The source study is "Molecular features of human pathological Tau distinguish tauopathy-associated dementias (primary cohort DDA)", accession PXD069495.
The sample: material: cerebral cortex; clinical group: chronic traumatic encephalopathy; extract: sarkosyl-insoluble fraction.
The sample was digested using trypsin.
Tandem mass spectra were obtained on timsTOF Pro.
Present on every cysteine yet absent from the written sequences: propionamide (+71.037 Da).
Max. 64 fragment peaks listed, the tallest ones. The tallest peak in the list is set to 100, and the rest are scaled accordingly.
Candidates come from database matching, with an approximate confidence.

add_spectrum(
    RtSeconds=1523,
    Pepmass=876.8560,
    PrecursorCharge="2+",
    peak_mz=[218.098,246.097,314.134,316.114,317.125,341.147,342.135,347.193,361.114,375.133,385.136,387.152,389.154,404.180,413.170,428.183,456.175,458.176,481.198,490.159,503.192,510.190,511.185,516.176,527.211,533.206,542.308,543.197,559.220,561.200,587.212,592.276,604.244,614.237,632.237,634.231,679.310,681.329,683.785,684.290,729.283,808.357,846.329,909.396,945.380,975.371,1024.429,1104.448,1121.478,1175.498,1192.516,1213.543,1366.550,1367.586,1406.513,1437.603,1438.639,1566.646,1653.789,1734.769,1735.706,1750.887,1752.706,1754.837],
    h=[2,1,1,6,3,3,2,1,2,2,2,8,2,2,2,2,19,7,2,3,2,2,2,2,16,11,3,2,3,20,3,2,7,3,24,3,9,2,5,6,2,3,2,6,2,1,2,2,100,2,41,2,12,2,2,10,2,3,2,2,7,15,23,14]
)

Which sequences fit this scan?
ADEACAPDTESNMAEK
Confidence: very strong, 99%

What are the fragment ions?
y10 1121.478
y11 1192.516
b6 632.237
prec 1752.706
b5 561.200
y12 1366.550
a5 533.206
y13 1437.603
y6 679.310
b4 387.152
a6 604.244
y8 909.396
y12++ 13C 684.290
b3 316.114
y12++ 683.785
y14 1566.646
int(DEAC) 490.159
y7 808.357
y5 592.276
y10-NH3 1104.448
y9 1024.429
b13 1406.513
int(EAC) 375.133
b7 729.283
y11-NH3 1175.498
int(PDT) 314.134
y3 347.193

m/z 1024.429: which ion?
The signal at m/z 1024.429 is annotated y9: the last 9 residues (DTESNMAEK), charge 1+.

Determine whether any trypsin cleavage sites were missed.
None present.